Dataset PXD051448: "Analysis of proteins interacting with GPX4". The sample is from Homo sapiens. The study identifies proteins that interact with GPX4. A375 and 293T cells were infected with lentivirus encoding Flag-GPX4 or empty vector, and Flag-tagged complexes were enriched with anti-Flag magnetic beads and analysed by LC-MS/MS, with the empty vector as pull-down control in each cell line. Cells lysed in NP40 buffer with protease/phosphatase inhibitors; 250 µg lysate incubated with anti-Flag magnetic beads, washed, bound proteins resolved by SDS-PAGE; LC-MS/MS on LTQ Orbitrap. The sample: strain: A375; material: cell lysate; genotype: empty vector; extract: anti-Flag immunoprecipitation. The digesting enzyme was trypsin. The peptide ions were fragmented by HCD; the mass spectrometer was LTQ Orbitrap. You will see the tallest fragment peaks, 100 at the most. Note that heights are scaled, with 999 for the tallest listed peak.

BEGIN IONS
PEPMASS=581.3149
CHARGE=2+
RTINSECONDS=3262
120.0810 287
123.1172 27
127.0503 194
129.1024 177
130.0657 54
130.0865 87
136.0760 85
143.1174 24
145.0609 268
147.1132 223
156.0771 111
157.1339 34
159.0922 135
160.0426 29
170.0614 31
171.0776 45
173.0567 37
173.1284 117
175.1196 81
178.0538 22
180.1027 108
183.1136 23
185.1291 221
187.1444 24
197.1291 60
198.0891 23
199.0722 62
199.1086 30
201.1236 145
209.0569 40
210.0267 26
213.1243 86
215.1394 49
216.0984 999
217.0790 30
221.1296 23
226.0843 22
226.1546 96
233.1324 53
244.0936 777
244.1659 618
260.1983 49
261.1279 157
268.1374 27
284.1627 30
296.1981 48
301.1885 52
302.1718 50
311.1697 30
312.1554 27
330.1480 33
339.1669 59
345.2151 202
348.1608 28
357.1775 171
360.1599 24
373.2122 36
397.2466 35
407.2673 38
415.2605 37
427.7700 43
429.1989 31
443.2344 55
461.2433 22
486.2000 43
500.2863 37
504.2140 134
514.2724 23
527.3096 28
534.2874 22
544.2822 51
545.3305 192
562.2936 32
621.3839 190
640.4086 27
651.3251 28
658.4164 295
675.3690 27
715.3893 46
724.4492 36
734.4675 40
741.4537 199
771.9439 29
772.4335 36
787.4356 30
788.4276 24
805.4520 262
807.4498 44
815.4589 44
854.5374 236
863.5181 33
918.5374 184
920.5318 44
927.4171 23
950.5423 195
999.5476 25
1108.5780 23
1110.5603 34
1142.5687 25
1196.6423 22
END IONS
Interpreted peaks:
m/z 129.1024: y(1)-H2O
m/z 130.0865: y(1)-NH3
m/z 145.0609: a(1)
m/z 147.1132: y(1)
m/z 157.1339: int. AL-CO
m/z 173.0567: b(1)
m/z 173.1284: int. IS-CO
m/z 183.1136: int. IS-H2O
m/z 185.1291: int. AL
m/z 187.1444: int. LT-CO
m/z 197.1291: int. LT-H2O
m/z 199.1086: int. TP
m/z 201.1236: int. IS
m/z 215.1394: int. LT
m/z 216.0984: a(2)
m/z 226.0843: b(2)-H2O
m/z 226.1546: y(2)-H2O
m/z 233.1324: int. LM(+15.99)-CO
m/z 244.0936: b(2)
m/z 244.1659: y(2)
m/z 261.1279: int. LM(+15.99)
m/z 284.1627: int. SLT-H2O
m/z 302.1718: int. SLT
m/z 330.1480: int. M(+15.99)IS-H2O
m/z 339.1669: b(3)-H2O
m/z 345.2151: y(3)
m/z 348.1608: int. M(+15.99)IS
m/z 357.1775: b(3)
m/z 461.2433: int. LM(+15.99)IS
m/z 486.2000: b(4)-H2O
m/z 504.2140: b(4)
m/z 545.3305: y(5)
m/z 640.4086: y(6)-H2O
m/z 658.4164: y(6)
m/z 741.4537: y(7)-CH4SO
m/z 787.4356: y(7)-H2O
m/z 788.4276: y(7)-NH3
m/z 805.4520: y(7)
m/z 854.5374: y(8)-CH4SO
m/z 918.5374: y(8)
Interpretation: (+57.02)-DALM(+15.99)ISLTPK
Estimated probability: 0.65
Could also be: D(+57.02)ALM(+15.99)ISLTPK (confidence 0.25)